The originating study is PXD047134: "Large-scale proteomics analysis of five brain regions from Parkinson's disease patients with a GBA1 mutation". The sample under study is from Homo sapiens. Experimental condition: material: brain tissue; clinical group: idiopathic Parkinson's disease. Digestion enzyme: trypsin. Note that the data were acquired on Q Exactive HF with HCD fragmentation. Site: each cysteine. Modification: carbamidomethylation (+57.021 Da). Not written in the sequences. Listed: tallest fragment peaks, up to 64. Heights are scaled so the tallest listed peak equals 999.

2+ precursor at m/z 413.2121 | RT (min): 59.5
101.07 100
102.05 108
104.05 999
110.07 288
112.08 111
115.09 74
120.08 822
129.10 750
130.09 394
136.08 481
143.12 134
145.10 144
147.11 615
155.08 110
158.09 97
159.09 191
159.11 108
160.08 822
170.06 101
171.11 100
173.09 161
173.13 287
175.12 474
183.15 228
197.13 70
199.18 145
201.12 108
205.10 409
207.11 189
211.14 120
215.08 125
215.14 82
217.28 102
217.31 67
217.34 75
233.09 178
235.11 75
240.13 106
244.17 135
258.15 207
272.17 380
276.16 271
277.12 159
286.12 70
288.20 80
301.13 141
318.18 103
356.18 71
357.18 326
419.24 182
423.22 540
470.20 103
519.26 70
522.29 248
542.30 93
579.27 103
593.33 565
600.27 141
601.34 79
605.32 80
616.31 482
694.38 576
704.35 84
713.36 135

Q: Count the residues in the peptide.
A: 7 residues.

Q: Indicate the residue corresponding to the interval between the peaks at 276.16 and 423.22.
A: The peaks are 147.06 apart, matching phenylalanine (F) with residue mass 147.07.

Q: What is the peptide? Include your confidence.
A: MTAVFEK
Match confidence: 99%
Also possible: none

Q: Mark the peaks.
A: 147.11 y1, 276.16 y2, 423.22 y3, 522.29 y4, 593.33 y5, 694.38 y6, 233.09 b2, 129.10 y1-H2O, 130.09 y1-NH3, 258.15 y2-H2O, 215.08 b2-H2O, 286.12 b3-H2O, 205.10 a2, 143.12 internal AV-CO, 145.10 internal TA-CO, 155.08 internal TA-H2O, 171.11 internal AV, 173.09 internal TA, 277.12 internal FE, 318.18 internal AVF, 102.05 E immonium, 104.05 M immonium, 120.08 F immonium